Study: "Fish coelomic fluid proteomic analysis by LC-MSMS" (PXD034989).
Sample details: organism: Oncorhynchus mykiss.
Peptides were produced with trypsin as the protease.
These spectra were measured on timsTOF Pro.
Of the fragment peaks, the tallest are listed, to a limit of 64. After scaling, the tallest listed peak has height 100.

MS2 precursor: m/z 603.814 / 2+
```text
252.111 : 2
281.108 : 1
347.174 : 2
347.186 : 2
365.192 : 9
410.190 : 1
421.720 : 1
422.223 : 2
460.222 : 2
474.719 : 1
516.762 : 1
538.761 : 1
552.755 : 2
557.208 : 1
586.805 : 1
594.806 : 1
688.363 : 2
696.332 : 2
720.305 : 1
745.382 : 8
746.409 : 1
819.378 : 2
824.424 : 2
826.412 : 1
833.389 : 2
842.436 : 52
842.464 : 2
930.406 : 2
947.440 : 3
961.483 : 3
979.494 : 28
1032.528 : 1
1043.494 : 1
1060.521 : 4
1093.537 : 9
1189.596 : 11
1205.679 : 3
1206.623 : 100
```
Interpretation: INHPGGQDQLK
Assignment confidence: 0.99
Not ruled out: n/a
PTMs: none
Chemical formula: C51H83N17O17
Calculated monoisotopic mass: 1205.6153 Da
Explained intensity: 87%
Bonds covered: 8 of 10
What each peak is:
  252.111 int(NH)
  347.186 b3-H2O
  365.192 b3
  410.190 b8++
  421.720 y8++
  538.761 y10-NH3++
  594.806 p-H2O++
  688.363 y6
  745.382 y7
  819.378 b8
  824.424 y8-H2O
  842.436 y8
  930.406 b9-NH3
  947.440 b9
  961.483 y9-H2O
  979.494 y9
  1032.528 a10
  1043.494 b10-NH3
  1060.521 b10
  1093.537 y10
  1206.623 p